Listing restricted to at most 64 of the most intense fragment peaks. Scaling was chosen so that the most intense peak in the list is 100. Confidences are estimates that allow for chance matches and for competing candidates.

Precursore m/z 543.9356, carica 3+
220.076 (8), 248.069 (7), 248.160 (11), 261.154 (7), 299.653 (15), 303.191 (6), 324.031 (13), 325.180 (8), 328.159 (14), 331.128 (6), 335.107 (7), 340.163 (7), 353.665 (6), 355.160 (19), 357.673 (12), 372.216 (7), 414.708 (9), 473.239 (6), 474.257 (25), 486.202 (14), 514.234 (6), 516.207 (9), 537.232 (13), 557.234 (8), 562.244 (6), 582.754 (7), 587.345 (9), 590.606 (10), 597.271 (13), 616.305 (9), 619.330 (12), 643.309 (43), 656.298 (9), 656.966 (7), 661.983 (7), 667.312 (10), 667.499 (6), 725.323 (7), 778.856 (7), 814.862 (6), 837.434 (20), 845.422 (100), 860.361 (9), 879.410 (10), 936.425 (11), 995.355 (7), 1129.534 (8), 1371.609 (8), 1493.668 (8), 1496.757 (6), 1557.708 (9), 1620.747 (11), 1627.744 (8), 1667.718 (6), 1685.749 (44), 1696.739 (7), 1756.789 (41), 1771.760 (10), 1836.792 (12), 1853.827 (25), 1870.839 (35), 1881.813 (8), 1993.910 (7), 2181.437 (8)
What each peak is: {"y2 +NK": 261.154, "y5 +QMV": 619.330, "y7 +PE": 845.422, "b6": 643.309, "y7-NH3(2+)": 414.708, "int TND": 331.128, "int PEQ": 355.160, "int PEQM": 486.202}
Shortlist:
  VVTNDNAAPEQMVNK (prob. 90%)
Modifications: none | Theoretical neutral mass: 1628.7828 Da | Error: +1.3 ppm | Explained intensity: 25% | Residues whose order the peaks leave open: V1-N6, P9-E10, Q11-V13, N14-K15

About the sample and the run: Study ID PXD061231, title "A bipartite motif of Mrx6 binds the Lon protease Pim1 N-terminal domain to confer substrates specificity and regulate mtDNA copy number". The sample originates from Saccharomyces cerevisiae. The sample: material: mitochondria. Proteins were digested with trypsin. Measured on impact II. These are deconvoluted peaks, so an ion of higher charge, the precursor included, can appear at its 1+ m/z.